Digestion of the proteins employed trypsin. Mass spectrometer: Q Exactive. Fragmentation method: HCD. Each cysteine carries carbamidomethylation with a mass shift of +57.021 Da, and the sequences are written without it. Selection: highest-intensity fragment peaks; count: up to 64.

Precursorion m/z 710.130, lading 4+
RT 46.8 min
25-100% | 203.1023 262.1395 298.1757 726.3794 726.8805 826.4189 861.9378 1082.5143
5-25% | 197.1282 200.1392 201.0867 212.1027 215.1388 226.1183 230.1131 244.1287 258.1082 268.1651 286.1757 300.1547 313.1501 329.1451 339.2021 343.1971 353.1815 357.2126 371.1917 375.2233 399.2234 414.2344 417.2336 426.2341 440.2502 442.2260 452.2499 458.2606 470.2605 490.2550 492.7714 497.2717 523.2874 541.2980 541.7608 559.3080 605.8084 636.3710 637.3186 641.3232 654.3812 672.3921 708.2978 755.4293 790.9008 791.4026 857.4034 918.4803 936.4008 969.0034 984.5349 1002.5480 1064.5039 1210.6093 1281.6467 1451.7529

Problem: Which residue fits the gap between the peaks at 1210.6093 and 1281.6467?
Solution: Difference 71.0374, in line with alanine (A) (residue mass 71.0371).

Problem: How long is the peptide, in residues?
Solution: Residue count: 27.

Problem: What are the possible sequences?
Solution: TTLTAAITQTLAAEGLAKPQGYFDIDK (confidence 0.99)

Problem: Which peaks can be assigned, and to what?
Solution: 262.1395 is y2 | 375.2233 is y3 | 490.2550 is y4 | 637.3186 is y5 | 857.4034 is y7 | 1082.5143 is y9 | 541.7608 is y9^2 | 1210.6093 is y10 | 605.8084 is y10^2 | 1281.6467 is y11 | 641.3232 is y11^2 | 1451.7529 is y13 | 726.3794 is y13^2 | 790.9008 is y14^2 | 826.4189 is y15^2 | 861.9378 is y16^2 | 918.4803 is y17^2 | 969.0034 is y18^2 | 203.1023 is b2 | 417.2336 is b4 | 559.3080 is b6 | 672.3921 is b7 | 1002.5480 is b10 | 244.1287 is y2-H2O | 357.2126 is y3-H2O | 1064.5039 is y9-H2O | 298.1757 is b3-H2O | 399.2234 is b4-H2O | 470.2605 is b5-H2O | 541.2980 is b6-H2O | 654.3812 is b7-H2O | 755.4293 is b8-H2O | 984.5349 is b10-H2O | 197.1282 is internal TL-H2O | 200.1392 is internal AK | 201.0867 is internal AE | 212.1027 is internal TQ-H2O | 215.1388 is internal TL | 226.1183 is internal PQ | 230.1131 is internal TQ | 258.1082 is internal AEG | 268.1651 is internal LTA-H2O | 286.1757 is internal LTA | 300.1547 is internal EGL | 329.1451 is internal AAEG | 343.1971 is internal ITQ | 371.1917 is internal AEGL | 414.2344 is internal AITQ | 708.2978 is internal PQGYFD | 726.8805 is y13^2 isotope | 791.4026 is y14^2 isotope

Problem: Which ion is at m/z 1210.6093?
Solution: The peak at m/z 1210.6093 comes from y10, that is, the last 10 residues (KPQGYFDIDK), charge 1+.

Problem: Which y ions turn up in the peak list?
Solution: y2, y3, y4, y5, y7, y9, y10, y11, y13, y14, y15, y16, y17 and y18.

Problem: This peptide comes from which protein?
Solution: Elongation factor Tu (tuf, B5Y989, Coprothermobacter proteolyticus), residues 26 to 52.

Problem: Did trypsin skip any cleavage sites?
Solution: No missed cleavages.